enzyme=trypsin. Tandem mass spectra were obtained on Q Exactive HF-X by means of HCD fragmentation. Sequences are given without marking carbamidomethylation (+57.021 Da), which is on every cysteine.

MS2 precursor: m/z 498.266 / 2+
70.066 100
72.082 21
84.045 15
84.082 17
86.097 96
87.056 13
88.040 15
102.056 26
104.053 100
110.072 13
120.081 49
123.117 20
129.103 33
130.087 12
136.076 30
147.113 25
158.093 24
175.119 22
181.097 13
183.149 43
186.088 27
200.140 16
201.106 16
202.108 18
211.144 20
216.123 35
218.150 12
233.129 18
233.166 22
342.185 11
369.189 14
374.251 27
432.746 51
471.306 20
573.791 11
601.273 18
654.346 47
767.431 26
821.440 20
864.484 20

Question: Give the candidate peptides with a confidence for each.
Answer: MPLSTTFAK (confidence 0.99)

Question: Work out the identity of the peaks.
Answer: 70.066 immonium P, 104.053 immonium M, 86.097 immonium L/I, 432.746 y(8)++, 120.081 immonium F, 654.346 y(6)+, 183.149 internal PL-CO, 129.103 y(1)-H2O+, 767.431 y(7)+, 147.113 y(1)+, 211.144 internal PL, 864.484 y(8)+, 84.082 immonium K-NH3, 200.140 y(2)-H2O+, 201.106 a(2)+, 130.087 y(1)-NH3+, 218.150 y(2)+, 342.185 b(3)+

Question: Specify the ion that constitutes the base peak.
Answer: m/z 70.066 = immonium P; the immonium ion of proline.

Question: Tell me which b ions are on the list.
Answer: b3.

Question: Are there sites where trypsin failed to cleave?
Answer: The peptide contains none.